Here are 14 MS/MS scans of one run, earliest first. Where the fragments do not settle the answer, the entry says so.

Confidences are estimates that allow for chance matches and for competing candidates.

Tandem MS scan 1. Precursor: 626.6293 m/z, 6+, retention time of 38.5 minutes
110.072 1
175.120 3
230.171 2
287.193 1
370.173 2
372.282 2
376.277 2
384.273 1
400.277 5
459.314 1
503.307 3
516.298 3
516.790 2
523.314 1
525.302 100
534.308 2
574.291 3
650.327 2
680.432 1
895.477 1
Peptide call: [TMT6plex]-GIQMYESDGSVMVYWHALDSGDASSVQAM[Oxidation]FAR as its M+1 isotope [25%]
Ion assignments:
* 400.28 = b2
* 175.12 = y1
* 230.17 = tag ion
* 372.28 = a2
* 110.07 = immonium H
* 287.19 = b1

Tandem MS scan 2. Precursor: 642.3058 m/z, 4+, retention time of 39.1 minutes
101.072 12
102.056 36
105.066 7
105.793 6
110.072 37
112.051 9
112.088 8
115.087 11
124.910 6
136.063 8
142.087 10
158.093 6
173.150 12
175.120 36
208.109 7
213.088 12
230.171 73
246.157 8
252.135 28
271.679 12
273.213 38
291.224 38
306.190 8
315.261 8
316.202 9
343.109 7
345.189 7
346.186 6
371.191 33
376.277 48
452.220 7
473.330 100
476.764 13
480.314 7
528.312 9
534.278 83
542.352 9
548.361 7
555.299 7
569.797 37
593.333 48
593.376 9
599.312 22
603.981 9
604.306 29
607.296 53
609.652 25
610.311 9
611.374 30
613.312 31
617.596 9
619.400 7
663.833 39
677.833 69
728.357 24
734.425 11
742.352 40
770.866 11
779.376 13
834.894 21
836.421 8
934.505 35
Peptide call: [TMT6plex]-LHSGRGDDASEEGQNGSS[Phospho]PK[TMT6plex] [95%]
Formula: C95[13C]8H167N30[15N]2O42P
Bonds covered: 11 of 19
Protein's organism: Mus musculus
Residues the ladder does not order: L1-H2, S3-D7, N15-S18
Ion assignments:
* 473.33 = y2
* 534.28 = b8++
* 230.17 = tag ion
* 677.83 = b11++
* 376.28 = y1
* 742.35 = b12++
* 569.80 = b9++
* 110.07 = immonium H
* 102.06 = immonium E
* 934.51 = b7-H2O
* 613.31 = b10++
* 604.31 = b10-H2O++
* 834.89 = b14++
* 476.76 = b7++
* 101.07 = immonium Q
* 271.68 = y3-H3PO4++
* 770.87 = b13++
* 542.35 = y3-H3PO4
* 315.26 = a1
* 112.09 = immonium R-NH3
* 480.31 = b2
* 452.22 = b11+++

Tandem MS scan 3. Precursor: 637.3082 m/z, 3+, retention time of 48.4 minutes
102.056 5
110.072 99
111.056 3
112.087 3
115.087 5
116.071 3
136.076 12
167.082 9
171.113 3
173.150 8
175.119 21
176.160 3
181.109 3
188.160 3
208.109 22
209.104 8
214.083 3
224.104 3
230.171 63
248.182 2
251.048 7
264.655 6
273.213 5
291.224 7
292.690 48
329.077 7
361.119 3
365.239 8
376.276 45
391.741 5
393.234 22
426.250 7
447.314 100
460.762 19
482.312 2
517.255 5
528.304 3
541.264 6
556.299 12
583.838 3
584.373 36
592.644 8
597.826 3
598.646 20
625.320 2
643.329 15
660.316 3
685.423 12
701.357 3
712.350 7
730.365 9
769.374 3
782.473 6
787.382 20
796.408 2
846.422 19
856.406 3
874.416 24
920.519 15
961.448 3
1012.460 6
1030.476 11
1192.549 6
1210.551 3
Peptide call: [TMT6plex]-YYSSGSSS[Phospho]PTHAK[TMT6plex] [99%]
Formula: C75[13C]8H127N18[15N]2O29P
Bonds covered: 12 of 12
Protein's organism: Mus musculus
Residues the ladder does not order: none
Ion assignments:
* 447.31 = y2
* 110.07 = immonium H
* 230.17 = tag ion
* 292.69 = y3++
* 376.28 = y1
* 584.37 = y3
* 874.42 = b6
* 393.23 = b1
* 787.38 = b5
* 846.42 = a6
* 643.33 = b3
* 556.30 = b2
* 685.42 = y4
* 136.08 = immonium Y
* 1030.48 = b8-H3PO4
* 730.37 = b4
* 209.10 = int. HA
* 365.24 = a1
* 426.25 = y6-H3PO4++
* 712.35 = b4-H2O
* 782.47 = y5
* 391.74 = y5++
* 181.11 = int. HA-CO
* 528.30 = a2
* 769.37 = b5-H2O
* 856.41 = b6-H2O
* 961.45 = b7
* 625.32 = b3-H2O

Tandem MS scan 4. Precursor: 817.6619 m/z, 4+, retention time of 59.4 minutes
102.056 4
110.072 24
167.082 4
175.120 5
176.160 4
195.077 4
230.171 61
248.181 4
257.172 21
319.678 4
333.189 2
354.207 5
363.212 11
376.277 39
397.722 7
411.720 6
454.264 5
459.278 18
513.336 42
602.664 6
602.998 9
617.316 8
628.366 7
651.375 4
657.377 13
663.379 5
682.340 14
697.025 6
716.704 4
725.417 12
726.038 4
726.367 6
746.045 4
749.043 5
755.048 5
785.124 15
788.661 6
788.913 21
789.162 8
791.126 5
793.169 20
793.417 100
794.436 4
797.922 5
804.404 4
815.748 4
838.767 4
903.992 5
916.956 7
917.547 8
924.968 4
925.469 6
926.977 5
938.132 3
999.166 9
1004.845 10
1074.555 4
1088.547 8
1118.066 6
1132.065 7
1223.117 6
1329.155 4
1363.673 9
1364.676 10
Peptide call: [TMT6plex]-SK[TMT6plex]QDNC[Carbamidomethyl]GDSRLEPAASSLS[Phospho]PDHK[TMT6plex] as its M+1 isotope [90%]
Formula: C124[13C]12H224N36[15N]3O49PS
Bonds covered: 7 of 22
Protein's organism: Mus musculus
Residues the ladder does not order: S1-D4, N5-D8, S9-E12, P13-S19
Ion assignments:
* 230.17 = tag ion
* 513.34 = y2
* 376.28 = y1
* 110.07 = immonium H
* 257.17 = y2++
* 459.28 = b4++
* 682.34 = b8++
* 725.42 = y4
* 363.21 = y4++
* 1364.68 = b8 13C
* 1363.67 = b8
* 917.55 = b4
* 628.37 = y3
* 397.72 = y5-H3PO4++
* 925.47 = b12++ 13C
* 354.21 = y4-H2O++
* 454.26 = y6-H3PO4++
* 924.97 = b12++
* 794.44 = y5-H3PO4
* 102.06 = immonium E

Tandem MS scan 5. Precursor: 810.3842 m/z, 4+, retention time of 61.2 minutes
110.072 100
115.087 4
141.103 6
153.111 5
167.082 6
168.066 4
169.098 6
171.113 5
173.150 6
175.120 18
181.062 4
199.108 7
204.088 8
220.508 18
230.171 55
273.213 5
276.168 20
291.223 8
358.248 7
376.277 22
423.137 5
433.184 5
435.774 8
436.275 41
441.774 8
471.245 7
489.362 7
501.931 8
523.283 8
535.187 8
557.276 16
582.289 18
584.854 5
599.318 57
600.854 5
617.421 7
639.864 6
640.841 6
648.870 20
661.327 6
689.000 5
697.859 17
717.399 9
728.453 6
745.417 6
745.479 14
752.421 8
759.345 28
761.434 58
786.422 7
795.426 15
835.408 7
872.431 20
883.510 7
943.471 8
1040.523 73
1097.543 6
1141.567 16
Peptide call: [TMT6plex]-QK[TMT6plex]SS[Phospho]PVNNHSS[Phospho]PSQTPALC[Carbamidomethyl]PPETR as its M+1 isotope [40%] / [TMT6plex]-QK[TMT6plex]SS[Phospho]PVNNHS[Phospho]SPSQTPALC[Carbamidomethyl]PPETR as its M+1 isotope [15%] / [TMT6plex]-QK[TMT6plex]SS[Phospho]PVNNHSSPS[Phospho]QTPALC[Carbamidomethyl]PPETR as its M+1 isotope [10%] / [TMT6plex]-QK[TMT6plex]S[Phospho]SPVNNHSS[Phospho]PSQTPALC[Carbamidomethyl]PPETR as its M+1 isotope [5%]
Ion assignments (best match):
* 110.07 = immonium H
* 1040.52 = y9
* 599.32 = y5
* 230.17 = tag ion
* 436.28 = b4-H3PO4++
* 759.35 = y6
* 276.17 = y2
* 872.43 = y7
* 582.29 = y5-NH3
* 175.12 = y1
* 1141.57 = y10
* 943.47 = y8
* 199.11 = int. TP
* 358.25 = b2++
* 169.10 = int. PA
* 141.10 = int. PA-CO
* 171.11 = int. TP-CO

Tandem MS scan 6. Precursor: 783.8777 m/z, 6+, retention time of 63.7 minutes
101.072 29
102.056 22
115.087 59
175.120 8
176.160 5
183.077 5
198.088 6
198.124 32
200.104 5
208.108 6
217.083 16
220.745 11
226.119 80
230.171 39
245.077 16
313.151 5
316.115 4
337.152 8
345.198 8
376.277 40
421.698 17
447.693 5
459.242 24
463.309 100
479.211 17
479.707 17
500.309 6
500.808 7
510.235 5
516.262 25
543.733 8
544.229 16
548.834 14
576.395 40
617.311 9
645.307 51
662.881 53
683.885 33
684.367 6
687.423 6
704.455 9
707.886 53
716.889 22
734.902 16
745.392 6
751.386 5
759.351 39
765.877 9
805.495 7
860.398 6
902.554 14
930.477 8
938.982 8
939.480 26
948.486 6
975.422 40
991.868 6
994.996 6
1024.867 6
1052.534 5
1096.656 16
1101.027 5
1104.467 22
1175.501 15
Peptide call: [TMT6plex]-DGGGENTDEAQPQPQSQS[Phospho]PSSNK[TMT6plex]RPSNST[Phospho]PPPTQLSK[TMT6plex] as its M+2 isotope [15%] / [TMT6plex]-DGGGENTDEAQPQPQSQS[Phospho]PSSNK[TMT6plex]RPS[Phospho]NSTPPPTQLSK[TMT6plex] as its M+2 isotope [5%] / [TMT6plex]-DGGGENTDEAQPQPQS[Phospho]QS[Phospho]PSSNK[TMT6plex]RPSNSTPPPTQLSK[TMT6plex] as its M+2 isotope [5%] / [TMT6plex]-DGGGENTDEAQPQPQSQS[Phospho]PSSNK[TMT6plex]RPSNS[Phospho]TPPPTQLSK[TMT6plex] as its M+2 isotope [5%]
Ion assignments (best match):
* 463.31 = y2
* 645.31 = b5
* 576.40 = y3
* 376.28 = y1
* 975.42 = b8
* 759.35 = b6
* 230.17 = tag ion
* 101.07 = immonium Q
* 516.26 = b4
* 459.24 = b3
* 1104.47 = b9
* 102.06 = immonium E
* 1096.66 = y8
* 1175.50 = b10
* 548.83 = y8++
* 902.55 = y6
* 617.31 = a5
* 704.46 = y4
* 345.20 = b1
* 805.50 = y5
* 500.81 = y7++ 13C
* 860.40 = b7
* 500.31 = y7++
* 687.42 = y4-NH3
* 313.15 = int. PQS
* 316.12 = int. DEA

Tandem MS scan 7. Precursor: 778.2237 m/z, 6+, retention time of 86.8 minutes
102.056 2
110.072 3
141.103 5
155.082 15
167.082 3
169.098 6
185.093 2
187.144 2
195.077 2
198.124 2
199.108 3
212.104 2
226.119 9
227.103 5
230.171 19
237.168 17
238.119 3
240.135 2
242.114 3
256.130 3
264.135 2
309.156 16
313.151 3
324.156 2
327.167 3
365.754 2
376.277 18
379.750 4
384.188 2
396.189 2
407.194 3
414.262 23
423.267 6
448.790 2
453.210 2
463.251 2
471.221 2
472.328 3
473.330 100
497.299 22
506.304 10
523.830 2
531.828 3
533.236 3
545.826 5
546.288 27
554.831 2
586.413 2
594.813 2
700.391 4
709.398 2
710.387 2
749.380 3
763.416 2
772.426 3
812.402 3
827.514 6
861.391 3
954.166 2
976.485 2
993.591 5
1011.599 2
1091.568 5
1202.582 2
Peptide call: [TMT6plex]-GNK[TMT6plex]S[Phospho]PSPPPDGSPAATPEIRVNHEPEPASGAS[Phospho]PGATIPK[TMT6plex] as its M+2 isotope [20%] / [TMT6plex]-GNK[TMT6plex]S[Phospho]PSPPPDGSPAATPEIRVNHEPEPASGASPGAT[Phospho]IPK[TMT6plex] as its M+2 isotope [15%] / [TMT6plex]-GNK[TMT6plex]S[Phospho]PSPPPDGSPAAT[Phospho]PEIRVNHEPEPASGASPGATIPK[TMT6plex] as its M+2 isotope [10%] / [TMT6plex]-GNK[TMT6plex]S[Phospho]PSPPPDGS[Phospho]PAATPEIRVNHEPEPASGASPGATIPK[TMT6plex] as its M+2 isotope [5%]
Ion assignments (best match):
* 473.33 = y2
* 546.29 = b6-H2O++
* 414.26 = b4-H3PO4++
* 230.17 = tag ion
* 376.28 = y1
* 237.17 = y2++
* 155.08 = int. PG
* 506.30 = b6-H3PO4++
* 226.12 = int. PGA
* 169.10 = int. PA
* 827.51 = b4-H3PO4
* 227.10 = int. PE
* 1091.57 = b6-H2O
* 141.10 = int. PA-CO
* 379.75 = b3++
* 256.13 = int. SPA
* 167.08 = int. PS-H2O
* 313.15 = int. GSPA
* 242.11 = int. GSP
* 327.17 = int. SPAA
* 238.12 = int. SPA-H2O
* 749.38 = b10-H2O++
* 110.07 = immonium H
* 407.19 = int. PPPD
* 199.11 = int. TP
* 384.19 = int. PASGA
* 240.14 = int. PAA
* 324.16 = int. PEP
* 185.09 = int. PS
* 1011.60 = b6-H3PO4
* 554.83 = b7-H3PO4++
* 594.81 = b7-H2O++
* 586.41 = y3
* 102.06 = immonium E
* 463.25 = b4++
* 709.40 = b10-H3PO4++

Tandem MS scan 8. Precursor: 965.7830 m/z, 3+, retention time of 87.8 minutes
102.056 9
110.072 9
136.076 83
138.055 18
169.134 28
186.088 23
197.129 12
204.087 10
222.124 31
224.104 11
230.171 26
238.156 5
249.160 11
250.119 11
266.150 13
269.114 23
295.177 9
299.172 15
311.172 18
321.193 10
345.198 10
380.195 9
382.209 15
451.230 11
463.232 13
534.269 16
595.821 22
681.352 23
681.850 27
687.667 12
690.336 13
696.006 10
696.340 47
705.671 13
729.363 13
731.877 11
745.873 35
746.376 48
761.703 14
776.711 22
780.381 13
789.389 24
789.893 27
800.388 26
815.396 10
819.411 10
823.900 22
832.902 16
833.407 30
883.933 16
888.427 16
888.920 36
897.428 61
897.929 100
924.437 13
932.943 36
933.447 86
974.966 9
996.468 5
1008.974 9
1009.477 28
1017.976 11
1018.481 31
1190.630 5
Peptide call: [TMT6plex]-DK[TMT6plex]EETEGNESSEATS[Phospho]PVNAIYS [65%] / [TMT6plex]-DK[TMT6plex]EETEGNESSEAT[Phospho]SPVNAIYS [15%]
Protein's organism: Mus musculus
Ion assignments (best match):
* 897.93 = b12++ 13C
* 136.08 = immonium Y
* 897.43 = b12++
* 746.38 = y7-NH3
* 888.92 = b12-NH3++
* 932.94 = b13++
* 745.87 = b9++
* 833.41 = b11++ 13C
* 789.89 = b10++ 13C
* 681.85 = b8++ 13C
* 230.17 = tag ion
* 789.39 = b10++
* 269.11 = y2
* 681.35 = b8++
* 823.90 = b11-H2O++
* 595.82 = b6++
* 311.17 = int. PVN
* 888.43 = b12-H2O++
* 832.90 = b11++
* 382.21 = int. PVNA
* 299.17 = int. NAI
* 924.44 = b13-NH3++
* 780.38 = b10-H2O++
* 1017.98 = b15-H3PO4++
* 345.20 = b1
* 102.06 = immonium E
* 1190.63 = b6

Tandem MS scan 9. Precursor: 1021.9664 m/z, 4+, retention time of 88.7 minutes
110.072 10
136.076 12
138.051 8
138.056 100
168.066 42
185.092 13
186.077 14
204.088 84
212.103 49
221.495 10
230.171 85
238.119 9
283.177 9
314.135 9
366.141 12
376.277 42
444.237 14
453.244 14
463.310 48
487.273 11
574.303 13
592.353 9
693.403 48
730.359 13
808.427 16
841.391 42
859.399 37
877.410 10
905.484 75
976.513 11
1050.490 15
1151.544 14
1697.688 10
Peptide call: [TMT6plex]-EGASS[Phospho]SEPNVSDYNSDNAAK[TMT6plex]ADEAC[Carbamidomethyl]APDTESK[TMT6plex] as its M+1 isotope [25%] / [TMT6plex]-EGASSSEPNVS[Phospho]DYNSDNAAK[TMT6plex]ADEAC[Carbamidomethyl]APDTESK[TMT6plex] as its M+1 isotope [15%] / [TMT6plex]-EGASSSEPNVSDYNS[Phospho]DNAAK[TMT6plex]ADEAC[Carbamidomethyl]APDTESK[TMT6plex] as its M+1 isotope [15%] / [TMT6plex]-EGASSS[Phospho]EPNVSDYNSDNAAK[TMT6plex]ADEAC[Carbamidomethyl]APDTESK[TMT6plex] as its M+1 isotope [15%]
Ion assignments (best match):
* 230.17 = tag ion
* 905.48 = y6
* 693.40 = y4
* 463.31 = y2
* 376.28 = y1
* 859.40 = b7-H3PO4
* 808.43 = y5
* 453.24 = y6++
* 444.24 = y6-H2O++
* 574.30 = b4
* 730.36 = b6-H3PO4
* 136.08 = immonium Y
* 487.27 = b3
* 976.51 = y7
* 314.14 = int. SEP
* 592.35 = y3

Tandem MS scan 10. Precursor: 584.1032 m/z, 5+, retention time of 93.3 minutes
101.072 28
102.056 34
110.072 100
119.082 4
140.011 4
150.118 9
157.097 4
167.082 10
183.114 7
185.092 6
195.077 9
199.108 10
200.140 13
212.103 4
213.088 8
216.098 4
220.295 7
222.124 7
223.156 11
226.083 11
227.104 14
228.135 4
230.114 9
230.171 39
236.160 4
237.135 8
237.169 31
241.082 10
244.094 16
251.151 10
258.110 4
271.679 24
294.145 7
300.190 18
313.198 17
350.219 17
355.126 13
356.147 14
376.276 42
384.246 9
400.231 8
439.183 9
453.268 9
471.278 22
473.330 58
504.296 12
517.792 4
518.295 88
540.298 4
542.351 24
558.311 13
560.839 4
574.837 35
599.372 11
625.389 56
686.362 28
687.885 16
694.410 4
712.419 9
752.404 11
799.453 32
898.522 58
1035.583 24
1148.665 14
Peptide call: [TMT6plex]-PGSSQLVHIPEETQENISTS[Phospho]PK[TMT6plex] [98%]
Formula: C117[13C]8H205N30[15N]2O45P
Bonds covered: 12 of 21
Protein's organism: Mus musculus
Residues the ladder does not order: P1-G2, P10-E11, T13-S20
Ion assignments:
* 110.07 = immonium H
* 518.30 = b8++
* 898.52 = b7
* 473.33 = y2
* 376.28 = y1
* 230.17 = tag ion
* 574.84 = b9++
* 102.06 = immonium E
* 799.45 = b6
* 237.17 = y2++
* 101.07 = immonium Q
* 686.36 = b5
* 542.35 = y3-H3PO4
* 1035.58 = b8
* 271.68 = y3-H3PO4++
* 471.28 = b3
* 350.22 = int. LVH
* 244.09 = int. EN
* 687.89 = b11++
* 1148.67 = b9
* 356.15 = int. PEE
* 227.10 = int. PE
* 200.14 = int. NI-CO
* 558.31 = b4
* 752.40 = b12++
* 223.16 = int. HI-CO
* 226.08 = int. EN-H2O
* 199.11 = int. PE-CO
* 251.15 = int. HI
* 230.11 = int. TQ
* 453.27 = b3-H2O
* 384.25 = b2
* 237.14 = int. VH
* 212.10 = int. TQ-H2O
* 216.10 = int. SQ
* 228.14 = int. NI
* 540.30 = b4-H2O
* 258.11 = int. QE

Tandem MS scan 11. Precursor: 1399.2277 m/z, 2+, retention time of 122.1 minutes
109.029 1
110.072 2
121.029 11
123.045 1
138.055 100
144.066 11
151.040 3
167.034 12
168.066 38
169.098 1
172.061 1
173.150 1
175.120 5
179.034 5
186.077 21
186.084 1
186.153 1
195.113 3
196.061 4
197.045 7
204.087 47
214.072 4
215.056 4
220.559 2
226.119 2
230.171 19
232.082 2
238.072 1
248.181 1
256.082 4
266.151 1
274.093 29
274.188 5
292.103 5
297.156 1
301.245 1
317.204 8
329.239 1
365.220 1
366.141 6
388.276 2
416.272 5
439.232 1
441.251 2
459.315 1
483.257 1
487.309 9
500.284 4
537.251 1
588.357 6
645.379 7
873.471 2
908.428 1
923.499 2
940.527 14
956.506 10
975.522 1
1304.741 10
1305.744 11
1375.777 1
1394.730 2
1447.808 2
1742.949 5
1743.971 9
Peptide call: [TMT6plex]-SVATGPMT[Phospho]PQAAAPPAVPPVFPEVR as its M+1 isotope [99%]
Formula: C121[13C]4H200N30[15N]O37PS
Bonds covered: 13 of 24
Protein's organism: Mus musculus
Residues the ladder does not order: P6-M7, P9-A12, P14-V17, P18-F21, P22-E23
Ion assignments:
* 230.17 = tag ion
* 940.53 = y8
* 1305.74 = y12 13C
* 1304.74 = y12
* 956.51 = b8-H3PO4
* 487.31 = b3
* 317.20 = b1
* 645.38 = b5
* 588.36 = b4
* 274.19 = y2
* 175.12 = y1
* 1742.95 = y17
* 416.27 = b2
* 500.28 = y4
* 441.25 = int. PPVF
* 923.50 = y8-NH3
* 873.47 = b7
* 1394.73 = b13-H3PO4
* 388.28 = a2
* 266.15 = int. APP
* 483.26 = y4-NH3
* 459.32 = a3
* 297.16 = int. PQA
* 1375.78 = y13
* 365.22 = int. PPAV
* 439.23 = int. PQAAA

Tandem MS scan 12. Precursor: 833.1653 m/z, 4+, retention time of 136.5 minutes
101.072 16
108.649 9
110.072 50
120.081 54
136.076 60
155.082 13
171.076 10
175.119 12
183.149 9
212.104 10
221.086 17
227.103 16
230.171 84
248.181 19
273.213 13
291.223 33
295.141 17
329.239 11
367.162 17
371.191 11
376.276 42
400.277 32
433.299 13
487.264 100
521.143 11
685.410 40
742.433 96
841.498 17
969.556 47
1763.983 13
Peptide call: [TMT6plex]-VALGDGVQLPPGDYSTTPGGTLFSTT[Phospho]PGGTR as its M+1 isotope [35%] / [TMT6plex]-VALGDGVQLPPGDY[Phospho]STTPGGTLFSTTPGGTR as its M+1 isotope [10%] / [TMT6plex]-VALGDGVQLPPGDYSTT[Phospho]PGGTLFSTTPGGTR as its M+1 isotope [10%] / [TMT6plex]-VALGDGVQLPPGDYSTTPGGTLFS[Phospho]TTPGGTR as its M+1 isotope [10%]
Ion assignments (best match):
* 487.26 = y5
* 742.43 = b6
* 230.17 = tag ion
* 136.08 = immonium Y
* 120.08 = immonium F
* 969.56 = b8
* 685.41 = b5
* 400.28 = b2
* 367.16 = int. PPGD
* 841.50 = b7
* 101.07 = immonium Q
* 155.08 = int. PG
* 175.12 = y1
* 329.24 = b1
* 212.10 = int. PGG

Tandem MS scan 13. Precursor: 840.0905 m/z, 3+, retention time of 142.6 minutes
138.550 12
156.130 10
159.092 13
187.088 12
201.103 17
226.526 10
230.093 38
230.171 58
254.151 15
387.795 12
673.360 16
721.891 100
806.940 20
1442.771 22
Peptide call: no peptide assigned

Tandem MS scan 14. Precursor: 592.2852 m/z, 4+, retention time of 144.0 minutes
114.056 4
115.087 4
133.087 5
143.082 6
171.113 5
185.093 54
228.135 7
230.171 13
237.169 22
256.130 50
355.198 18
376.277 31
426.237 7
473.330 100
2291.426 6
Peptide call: [TMT6plex]-VTETSSSEPM[Oxidation]PEY[Phospho]EPK[TMT6plex] as its M+1 isotope [20%] / [TMT6plex]-VTETS[Phospho]SSEPM[Oxidation]PEYEPK[TMT6plex] as its M+1 isotope [5%] / [TMT6plex]-VTET[Phospho]SSSEPM[Oxidation]PEYEPK[TMT6plex] as its M+1 isotope [5%] / [TMT6plex]-VTETSSS[Phospho]EPM[Oxidation]PEYEPK[TMT6plex] as its M+1 isotope [5%]
Ion assignments (best match):
* 473.33 = y2
* 376.28 = y1
* 237.17 = y2++
* 230.17 = tag ion

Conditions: The sample was sourced from Mus musculus. Sample details: method: TMT labelled, phosphopeptide enrichment, LC-MS/MS. The proteins underwent trypsin digestion. How were the ions fragmented? By HCD.